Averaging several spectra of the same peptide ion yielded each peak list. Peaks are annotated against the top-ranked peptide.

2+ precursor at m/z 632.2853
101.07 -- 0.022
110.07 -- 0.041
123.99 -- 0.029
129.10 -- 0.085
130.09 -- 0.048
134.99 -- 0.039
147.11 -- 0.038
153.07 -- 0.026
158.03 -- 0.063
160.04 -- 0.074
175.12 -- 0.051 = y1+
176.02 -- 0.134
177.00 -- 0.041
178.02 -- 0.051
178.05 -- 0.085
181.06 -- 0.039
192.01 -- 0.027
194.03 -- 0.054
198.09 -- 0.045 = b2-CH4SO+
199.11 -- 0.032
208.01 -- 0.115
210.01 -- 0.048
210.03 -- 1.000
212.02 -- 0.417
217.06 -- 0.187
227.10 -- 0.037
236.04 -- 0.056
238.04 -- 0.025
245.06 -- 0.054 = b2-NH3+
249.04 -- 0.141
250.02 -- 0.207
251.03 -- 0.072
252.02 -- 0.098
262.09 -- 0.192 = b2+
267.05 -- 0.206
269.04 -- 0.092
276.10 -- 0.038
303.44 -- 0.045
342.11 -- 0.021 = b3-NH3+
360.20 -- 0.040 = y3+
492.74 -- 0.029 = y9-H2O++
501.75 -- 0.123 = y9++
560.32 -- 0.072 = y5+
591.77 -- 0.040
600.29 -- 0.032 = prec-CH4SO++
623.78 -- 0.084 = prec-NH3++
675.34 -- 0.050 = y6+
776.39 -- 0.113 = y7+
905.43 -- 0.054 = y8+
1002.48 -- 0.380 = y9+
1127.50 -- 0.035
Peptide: M(ox)NPETDSIANR 99%
Molecular formula: C49H82N16O21S | Theoretical neutral mass: 1262.5561 Da | Share of listed intensity explained: 26%

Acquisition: Biological source: Escherichia coli. Fragmentation | HCD.